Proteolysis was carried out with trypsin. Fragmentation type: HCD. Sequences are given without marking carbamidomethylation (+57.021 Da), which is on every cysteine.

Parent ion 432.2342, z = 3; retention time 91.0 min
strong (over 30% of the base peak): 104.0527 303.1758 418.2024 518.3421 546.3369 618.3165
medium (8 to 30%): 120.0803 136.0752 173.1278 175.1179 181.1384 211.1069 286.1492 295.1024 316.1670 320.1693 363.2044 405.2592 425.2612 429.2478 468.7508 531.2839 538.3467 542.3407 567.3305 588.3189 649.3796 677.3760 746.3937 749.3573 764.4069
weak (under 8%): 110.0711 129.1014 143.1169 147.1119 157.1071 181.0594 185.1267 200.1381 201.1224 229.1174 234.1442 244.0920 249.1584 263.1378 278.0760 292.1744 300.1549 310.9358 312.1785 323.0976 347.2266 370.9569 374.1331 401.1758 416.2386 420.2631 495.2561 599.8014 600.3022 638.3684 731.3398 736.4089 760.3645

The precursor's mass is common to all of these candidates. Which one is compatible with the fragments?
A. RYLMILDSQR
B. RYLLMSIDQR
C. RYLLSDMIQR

The answer is B, RYLLMSIDQR. The b and y ions that match come to 5 for A, 10 for B and 5 for C.

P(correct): 99%
Matched peaks:
104.0527 Imm-M
136.0752 Imm-Y
157.1071 y1-18
173.1278 internal-SI-28
175.1179 y1
201.1224 internal-SI
229.1174 internal-ID
244.0920 internal-DQ
286.1492 y2-17
292.1744 a2
303.1758 y2
320.1693 b2
401.1758 y3-17
405.2592 a3
418.2024 y3
518.3421 a4
531.2839 y4
546.3369 b4
600.3022 y5-18
618.3165 y5
649.3796 a5
677.3760 b5
731.3398 y6-18
736.4089 a6
746.3937 b6-18
749.3573 y6
764.4069 b6